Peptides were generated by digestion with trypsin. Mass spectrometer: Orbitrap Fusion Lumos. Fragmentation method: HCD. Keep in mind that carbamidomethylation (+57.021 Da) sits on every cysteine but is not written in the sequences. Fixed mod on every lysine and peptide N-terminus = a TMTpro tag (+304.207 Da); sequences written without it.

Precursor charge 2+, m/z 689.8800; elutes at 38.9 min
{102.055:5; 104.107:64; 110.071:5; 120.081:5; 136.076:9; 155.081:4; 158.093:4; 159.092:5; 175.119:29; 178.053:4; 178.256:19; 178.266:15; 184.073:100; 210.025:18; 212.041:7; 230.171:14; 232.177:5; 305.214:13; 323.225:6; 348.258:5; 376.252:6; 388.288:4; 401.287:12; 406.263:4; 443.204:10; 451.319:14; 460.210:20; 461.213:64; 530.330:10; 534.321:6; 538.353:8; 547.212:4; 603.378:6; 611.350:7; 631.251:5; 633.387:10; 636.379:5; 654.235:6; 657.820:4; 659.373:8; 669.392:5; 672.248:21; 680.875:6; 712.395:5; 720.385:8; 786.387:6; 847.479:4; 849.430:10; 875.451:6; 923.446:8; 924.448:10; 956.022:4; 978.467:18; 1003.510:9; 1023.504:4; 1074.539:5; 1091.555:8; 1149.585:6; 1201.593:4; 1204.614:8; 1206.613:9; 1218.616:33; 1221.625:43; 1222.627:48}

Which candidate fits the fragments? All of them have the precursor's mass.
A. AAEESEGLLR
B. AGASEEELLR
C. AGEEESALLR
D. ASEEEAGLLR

B, namely AGASEEELLR. b and y ions with a match: 7 for A, 11 for B, 7 for C and 7 for D.

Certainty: secure
Explained peaks:
y1 175.119
y3 401.287
y4 530.330
y5 659.373
y7 875.451
y9 1003.510
b1 376.252
b5 720.385
b6 849.430
b7 978.467
b8 1091.555
y1-17 158.093
a1 348.258
precursor-18^2 680.875
Imm-E 102.055
intact tag 305.214